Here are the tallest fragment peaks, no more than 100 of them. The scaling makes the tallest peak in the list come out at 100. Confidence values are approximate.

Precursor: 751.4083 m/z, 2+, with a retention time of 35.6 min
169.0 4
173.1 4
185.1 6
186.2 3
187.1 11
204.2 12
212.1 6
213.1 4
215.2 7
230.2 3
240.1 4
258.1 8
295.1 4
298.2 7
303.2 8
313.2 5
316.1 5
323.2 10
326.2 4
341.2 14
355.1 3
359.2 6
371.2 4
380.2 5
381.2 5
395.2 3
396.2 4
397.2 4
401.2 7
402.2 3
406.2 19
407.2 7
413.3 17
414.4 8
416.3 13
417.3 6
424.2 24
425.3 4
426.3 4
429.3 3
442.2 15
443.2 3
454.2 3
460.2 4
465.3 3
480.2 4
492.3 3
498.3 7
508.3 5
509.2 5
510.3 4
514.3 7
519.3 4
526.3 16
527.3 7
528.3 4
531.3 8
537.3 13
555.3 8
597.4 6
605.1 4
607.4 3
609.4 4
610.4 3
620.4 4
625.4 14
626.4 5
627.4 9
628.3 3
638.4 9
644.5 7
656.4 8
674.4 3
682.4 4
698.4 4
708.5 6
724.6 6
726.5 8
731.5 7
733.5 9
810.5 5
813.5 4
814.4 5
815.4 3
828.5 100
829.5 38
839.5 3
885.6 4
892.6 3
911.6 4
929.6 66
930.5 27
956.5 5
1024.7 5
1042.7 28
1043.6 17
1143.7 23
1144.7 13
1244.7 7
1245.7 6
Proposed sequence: EGATTLTPSLDLVGK
Estimated confidence: 99%
Modifications: none
Calculated mass: 1500.8035 Da
Precursor mass error: -1.0 ppm
Cleavages seen: 12 of 14
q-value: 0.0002
Order not shown by the fragments: E1-G2, G14-K15
Marked peaks:
- y8, 828.5
- y9, 929.6
- y8 isotope, 829.5
- y10, 1042.7
- y9 isotope, 930.5
- y11, 1143.7
- y10 isotope, 1043.6
- b5-H2O, 442.2
- b4-H2O, 341.2
- y11 isotope, 1144.7
- y4, 416.3
- y2, 204.2
- b2, 187.1
- y6-NH3, 627.4
- y5, 531.3
- b7-H2O, 656.4
- b3, 258.1
- y3, 303.2
- b6-H2O, 555.3
- y12, 1244.7
- y6, 644.5
- y7, 731.5
- y5-NH3, 514.3
- b4, 359.2
- y12 isotope, 1245.7
- y8-H2O, 810.5
- y10-H2O, 1024.7
- b3-H2O, 240.1
- y9-H2O, 911.6
- b5, 460.2
- b2-H2O, 169.0
- y6-NH3 isotope, 628.3
- b5-H2O isotope, 443.2
- b7, 674.4
- a3, 230.2

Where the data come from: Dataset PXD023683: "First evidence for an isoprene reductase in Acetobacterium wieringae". Sample details: organism: enrichment culture (Acetobacterium wieringae and Comamonas sp.); material: cells; medium: H2/bicarbonate minimal medium; treatment: no isoprene; time: 10 days. Protein digestion was performed with trypsin. Acquisition: HCD on Orbitrap Fusion Lumos. MS2 resolution: low (0.5 m/z tolerance).